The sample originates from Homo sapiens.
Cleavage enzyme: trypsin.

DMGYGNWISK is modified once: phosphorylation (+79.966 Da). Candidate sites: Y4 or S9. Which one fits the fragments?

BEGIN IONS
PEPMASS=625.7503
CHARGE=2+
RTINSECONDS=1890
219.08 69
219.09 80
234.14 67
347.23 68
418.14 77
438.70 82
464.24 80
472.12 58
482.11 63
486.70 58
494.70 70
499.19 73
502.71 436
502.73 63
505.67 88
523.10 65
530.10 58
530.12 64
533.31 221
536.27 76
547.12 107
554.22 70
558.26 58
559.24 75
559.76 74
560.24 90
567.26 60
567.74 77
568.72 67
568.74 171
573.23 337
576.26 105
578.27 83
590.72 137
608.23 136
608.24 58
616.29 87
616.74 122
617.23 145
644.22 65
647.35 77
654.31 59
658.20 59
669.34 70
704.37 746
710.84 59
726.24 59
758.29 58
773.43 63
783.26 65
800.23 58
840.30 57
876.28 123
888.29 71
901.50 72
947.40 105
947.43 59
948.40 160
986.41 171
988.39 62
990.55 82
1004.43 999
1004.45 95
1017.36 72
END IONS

Ion evidence (y4 at 533.31, b4 at 547.12 and y6 at 704.37) fits Y4, not S9. The site turns out to be Y4: DMGY(+79.97)GNWISK.

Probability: 0.99
What each peak is: a2 219.08, y2 234.14, y3 347.23, internal GY(+79.97)GN 472.12, y8²⁺ 502.71, y4 533.31, b4 547.12, y9-H2O²⁺ 559.24, precursor-H2O²⁺ 616.74, precursor-NH3²⁺ 617.23, y5 647.35, y6 704.37, y7 947.40, y8-H2O 986.41, y8 1004.43, b8 1017.36